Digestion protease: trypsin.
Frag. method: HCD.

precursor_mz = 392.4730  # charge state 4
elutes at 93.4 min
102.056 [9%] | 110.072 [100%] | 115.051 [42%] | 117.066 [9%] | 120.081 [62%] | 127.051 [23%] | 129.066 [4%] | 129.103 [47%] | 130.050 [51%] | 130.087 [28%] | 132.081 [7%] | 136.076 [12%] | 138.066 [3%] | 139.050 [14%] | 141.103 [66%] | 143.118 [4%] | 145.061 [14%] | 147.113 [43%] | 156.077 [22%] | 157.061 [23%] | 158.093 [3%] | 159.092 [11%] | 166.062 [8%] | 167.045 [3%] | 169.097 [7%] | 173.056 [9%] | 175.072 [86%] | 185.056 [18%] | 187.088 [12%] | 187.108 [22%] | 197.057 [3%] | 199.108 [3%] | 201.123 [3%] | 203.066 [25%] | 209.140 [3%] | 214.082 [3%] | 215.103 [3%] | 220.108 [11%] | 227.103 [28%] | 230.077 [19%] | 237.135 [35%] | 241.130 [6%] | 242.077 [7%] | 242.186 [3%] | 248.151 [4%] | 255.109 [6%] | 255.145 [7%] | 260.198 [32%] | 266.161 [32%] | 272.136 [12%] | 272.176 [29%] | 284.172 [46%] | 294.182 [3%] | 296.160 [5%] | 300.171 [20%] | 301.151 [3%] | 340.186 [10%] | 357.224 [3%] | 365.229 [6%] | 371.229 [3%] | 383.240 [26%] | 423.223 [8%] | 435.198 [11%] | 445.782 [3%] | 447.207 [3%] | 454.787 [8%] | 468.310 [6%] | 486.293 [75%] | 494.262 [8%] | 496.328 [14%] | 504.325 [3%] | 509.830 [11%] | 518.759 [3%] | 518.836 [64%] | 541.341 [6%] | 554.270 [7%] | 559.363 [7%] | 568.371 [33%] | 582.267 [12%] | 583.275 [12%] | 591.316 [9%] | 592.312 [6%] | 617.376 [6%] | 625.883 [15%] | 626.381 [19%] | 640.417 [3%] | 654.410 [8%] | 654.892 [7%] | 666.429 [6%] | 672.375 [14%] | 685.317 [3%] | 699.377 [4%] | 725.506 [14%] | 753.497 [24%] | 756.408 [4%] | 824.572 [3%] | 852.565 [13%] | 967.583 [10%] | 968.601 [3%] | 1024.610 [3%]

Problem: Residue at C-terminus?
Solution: Lysine, written K.

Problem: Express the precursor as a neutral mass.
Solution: 1565.863 Da, the result of (m/z minus 1.00728) times 4.

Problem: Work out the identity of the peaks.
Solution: 147.113 y1 +K, 284.172 y2 +H, 383.240 y3 +V, 496.328 y4 +I, 666.429 y6 +GL, 468.310 y8++ +RI, 518.836 y9++ +T, 568.371 y10++ +V, 625.883 y11++ +D, 203.066 b2 +DS, 129.103 y1-H2O, 130.087 y1-NH3, 266.161 y2-H2O, 365.229 y3-H2O, 509.830 y9-H2O++, 559.363 y10-H2O++, 617.376 y11-NH3++, 185.056 b2-H2O, 242.077 b3-H2O, 175.072 a2, 230.077 GGD internal, 357.224 VTR internal, 110.072 imm(H), 626.381 y11++ iso1

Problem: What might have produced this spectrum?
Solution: DSGGDVTRIGLIVHK [firm]

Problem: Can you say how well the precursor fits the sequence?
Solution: Referenced to the computed m/z of 392.4704, the error is +6.6 ppm.

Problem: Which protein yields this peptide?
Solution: 4-hydroxy-2-oxoglutarate aldolase, mitochondrial (HOGA1, Q86XE5), residues 197 to 211.

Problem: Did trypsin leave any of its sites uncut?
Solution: 1 found, after R8.